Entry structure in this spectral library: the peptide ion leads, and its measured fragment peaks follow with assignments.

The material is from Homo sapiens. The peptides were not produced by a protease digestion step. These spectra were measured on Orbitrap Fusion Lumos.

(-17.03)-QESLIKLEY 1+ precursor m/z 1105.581
441.196 | 1000 [b4]
413.202 | 758 [a4]
795.460 | 481 [b7]
129.102 | 467
552.302 | 403 [y4]
423.187 | 363 [b4-H2O]
395.191 | 321
777.453 | 265 [b7-H2O]
328.113 | 245 [b3]
242.186 | 220 [int(IK)]
554.281 | 217 [b5]
526.286 | 108 [a5]
924.500 | 107 [b8]
767.463 | 105 [a7]
173.128 | 80
243.133 | 73 [int(LE)]
371.227 | 71 [int(KLE)]
293.112 | 56 [y2-H2O]
197.164 | 55
885.104 | 49
1062.793 | 48
1076.479 | 48
441.231 | 47
399.220 | 46
656.342 | 46
713.153 | 45
866.489 | 44
949.273 | 42
842.623 | 42
830.026 | 39
491.076 | 38
718.409 | 38
424.208 | 36 [y3]
466.550 | 36
662.369 | 36
484.312 | 35 [int(IKLE)]
693.403 | 35
353.216 | 35 [int(KLE-H2O)]
651.291 | 35
495.519 | 32
326.614 | 31
453.214 | 31
370.231 | 31
355.266 | 30
191.247 | 30
352.728 | 29
406.580 | 28
120.080 | 28
155.117 | 27
213.123 | 27
196.792 | 27
205.887 | 27
274.291 | 26
224.175 | 25
162.193 | 25
136.076 | 23 [Imm-Y]
166.966 | 15
188.364 | 15
131.266 | 14
110.071 | 13
165.876 | 13
123.022 | 13
144.701 | 13
127.255 | 12
Probability correct: 0.99

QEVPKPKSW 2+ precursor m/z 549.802
1080.569 | 1000
742.423 | 528 [y6]
1097.578 | 397
881.489 | 176
517.276 | 156 [y4]
841.492 | 129 [y7]
1097.688 | 108
258.108 | 96 [b2]
217.081 | 94
768.406 | 87
226.155 | 86
357.176 | 72 [b3]
984.606 | 70
1062.559 | 63
637.364 | 56
339.165 | 54 [b3-H2O]
292.129 | 54 [y2]
789.462 | 52 [b7-H2O]
189.087 | 47
330.165 | 47
876.485 | 39 [b8-H2O]
790.445 | 39 [b7-NH3]
950.502 | 37
129.102 | 34
240.097 | 33 [b2-H2O]
421.250 | 31 [y7²⁺]
645.371 | 28 [y5]
230.113 | 28 [a2]
205.097 | 28 [y1]
894.499 | 28 [b8]
188.070 | 25
538.335 | 25 [int(PKPKS)]
241.081 | 23 [b2-NH3]
603.326 | 21
451.301 | 20 [int(PKPK)]
887.553 | 20
716.410 | 19
895.490 | 17
312.154 | 17
724.412 | 17 [y6-H2O]
159.091 | 16 [Imm-W]
340.149 | 15 [b3-NH3]
970.536 | 15 [y8]
420.740 | 14
472.287 | 14
966.596 | 13
564.312 | 12 [b5-H2O]
992.518 | 12
807.471 | 12 [b7]
422.275 | 11 [int(VPKP)]
120.081 | 11
Probability correct: 0.99